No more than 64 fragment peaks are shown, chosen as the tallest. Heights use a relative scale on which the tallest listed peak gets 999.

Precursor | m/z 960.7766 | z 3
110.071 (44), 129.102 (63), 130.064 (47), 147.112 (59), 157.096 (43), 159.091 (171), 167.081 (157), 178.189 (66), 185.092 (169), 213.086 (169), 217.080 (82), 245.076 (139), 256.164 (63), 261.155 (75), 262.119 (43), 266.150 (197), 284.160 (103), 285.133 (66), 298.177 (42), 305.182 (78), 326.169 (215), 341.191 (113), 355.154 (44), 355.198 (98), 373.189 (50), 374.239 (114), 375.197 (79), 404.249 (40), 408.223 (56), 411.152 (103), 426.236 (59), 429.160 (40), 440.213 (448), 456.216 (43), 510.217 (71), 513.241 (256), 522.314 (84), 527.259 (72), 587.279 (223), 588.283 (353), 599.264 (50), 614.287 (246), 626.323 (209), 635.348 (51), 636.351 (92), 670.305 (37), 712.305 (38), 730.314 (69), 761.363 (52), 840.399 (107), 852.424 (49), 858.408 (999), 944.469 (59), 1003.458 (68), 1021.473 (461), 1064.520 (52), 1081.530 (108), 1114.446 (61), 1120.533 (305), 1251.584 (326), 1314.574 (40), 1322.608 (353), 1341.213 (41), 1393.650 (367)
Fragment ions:
| m/z | ion |
|---|---|
| 147.112 | y1 +K |
| 305.182 | y3 +SA |
| 404.249 | y4 +V |
| 1114.446 | y10 |
| 1314.574 | y12 +TV |
| 285.133 | b2 +HF |
| 527.259 | b4 +IE |
| 626.323 | b5 +V |
| 852.424 | b7 +PE |
| 1081.530 | b10 +GAT |
| 129.102 | y1-H2O |
| 110.071 | imm H |
| 159.091 | imm W |
Possible peptides:
1. HFIEVPEGATWAEVTVC(cam)SC(cam)SSEVSAK | 90%
Modifications: carbamidomethylation on C17 and carbamidomethylation on C19
Formula: C124H190N32O43S2
Precursor mass error: -0.9 ppm
Explained intensity: 12%
Bond coverage: 10 of 25

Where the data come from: Cell lysate digested and fractionated offline (about 48 fractions); fractions analysed by LC-MS/MS on an Orbitrap Fusion Lumos, processed with MaxQuant. The enzyme used for digestion was trypsin. The data come from Orbitrap Fusion Lumos.